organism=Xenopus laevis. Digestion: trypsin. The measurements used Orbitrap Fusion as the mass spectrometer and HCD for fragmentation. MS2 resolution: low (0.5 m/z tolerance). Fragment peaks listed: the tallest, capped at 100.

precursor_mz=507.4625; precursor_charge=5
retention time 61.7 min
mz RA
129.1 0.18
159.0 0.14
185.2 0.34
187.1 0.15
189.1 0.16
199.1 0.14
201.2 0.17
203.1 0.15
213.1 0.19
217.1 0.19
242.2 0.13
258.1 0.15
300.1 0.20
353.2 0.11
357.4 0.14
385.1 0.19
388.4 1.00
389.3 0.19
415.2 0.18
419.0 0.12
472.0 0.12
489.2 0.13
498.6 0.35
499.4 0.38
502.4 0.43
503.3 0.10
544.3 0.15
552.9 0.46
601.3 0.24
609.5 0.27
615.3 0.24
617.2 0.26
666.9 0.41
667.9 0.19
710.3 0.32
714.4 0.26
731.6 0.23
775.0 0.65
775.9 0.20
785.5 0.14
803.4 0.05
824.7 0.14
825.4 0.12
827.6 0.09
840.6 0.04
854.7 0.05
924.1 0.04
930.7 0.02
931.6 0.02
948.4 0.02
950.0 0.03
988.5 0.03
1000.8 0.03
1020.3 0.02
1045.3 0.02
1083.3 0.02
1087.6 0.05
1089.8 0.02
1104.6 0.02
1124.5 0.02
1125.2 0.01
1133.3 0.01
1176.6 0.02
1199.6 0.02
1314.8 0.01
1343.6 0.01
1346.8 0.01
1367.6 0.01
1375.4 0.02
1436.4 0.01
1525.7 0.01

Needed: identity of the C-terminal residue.
Arginine, i.e. R.

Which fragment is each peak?
185.2 [a2+], 213.1 [b2+], 242.2 [a3+], 385.1 [b4+], 388.4 [y6++], 498.6 [b5+], 502.4 [y8++], 552.9 [y9++], 601.3 [b11++], 609.5 [y10++], 666.9 [y11++], 731.6 [y12++], 775.0 [y13++], 824.7 [y14++], 948.4 [b17++], 1087.6 [y9-NH3+], 1104.6 [y9+]

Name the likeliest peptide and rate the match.
IVGDLEQMVSEDITLDHRVHAR 99%

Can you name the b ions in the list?
b2, b4, b5, b11 and b17.

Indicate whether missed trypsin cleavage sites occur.
1 found, after R18.

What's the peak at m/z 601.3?
The ion b11++ gives the peak at m/z 601.3; it corresponds to the first 11 residues (IVGDLEQMVSE), charge 2+.

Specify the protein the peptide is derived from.
Vigilin (hdlbp.L, A0A1L8GAR0), residues 1116 to 1137.